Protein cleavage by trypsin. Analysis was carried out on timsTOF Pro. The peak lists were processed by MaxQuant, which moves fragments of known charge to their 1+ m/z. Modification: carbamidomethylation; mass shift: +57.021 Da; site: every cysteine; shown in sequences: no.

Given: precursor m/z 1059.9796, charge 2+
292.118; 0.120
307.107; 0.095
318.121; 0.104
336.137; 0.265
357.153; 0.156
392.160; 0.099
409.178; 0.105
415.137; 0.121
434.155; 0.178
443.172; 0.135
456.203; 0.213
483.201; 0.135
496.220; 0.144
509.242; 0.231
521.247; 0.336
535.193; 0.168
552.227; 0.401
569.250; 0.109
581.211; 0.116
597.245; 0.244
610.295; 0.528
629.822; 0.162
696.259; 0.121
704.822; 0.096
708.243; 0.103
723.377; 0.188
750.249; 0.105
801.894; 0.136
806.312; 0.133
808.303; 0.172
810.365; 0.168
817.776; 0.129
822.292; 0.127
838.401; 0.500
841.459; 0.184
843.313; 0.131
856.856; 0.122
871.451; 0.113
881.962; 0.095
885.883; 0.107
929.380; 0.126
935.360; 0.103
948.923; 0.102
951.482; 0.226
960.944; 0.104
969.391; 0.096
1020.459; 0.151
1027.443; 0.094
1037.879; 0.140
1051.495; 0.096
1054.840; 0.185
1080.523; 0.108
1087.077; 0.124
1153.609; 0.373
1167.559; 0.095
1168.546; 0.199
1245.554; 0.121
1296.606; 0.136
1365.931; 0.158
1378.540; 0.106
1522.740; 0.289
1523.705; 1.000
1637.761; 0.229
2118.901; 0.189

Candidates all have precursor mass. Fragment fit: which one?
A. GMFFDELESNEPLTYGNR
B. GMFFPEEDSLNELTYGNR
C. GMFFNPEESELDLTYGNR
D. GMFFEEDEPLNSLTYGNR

Option C: GMFFNPEESELDLTYGNR. Matched fragment ions of the b and y series: 6 for A, 5 for B, 11 for C and 5 for D.

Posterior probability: 0.99
Annotation: 610.30 -> y5; 838.40 -> y7; 336.14 -> b3; 597.25 -> b5; 509.24 -> y4; 951.48 -> y8; 723.38 -> y6; 810.37 -> y14-17^2+; 1296.61 -> y11; 443.17 -> internal PEES; 483.20 -> b4; 806.31 -> b7-17; 569.25 -> a5; 1080.52 -> y9; 1378.54 -> b12-18; 318.12 -> b3-18; 935.36 -> b8-17; 704.82 -> y12-17^2+; 1167.56 -> y10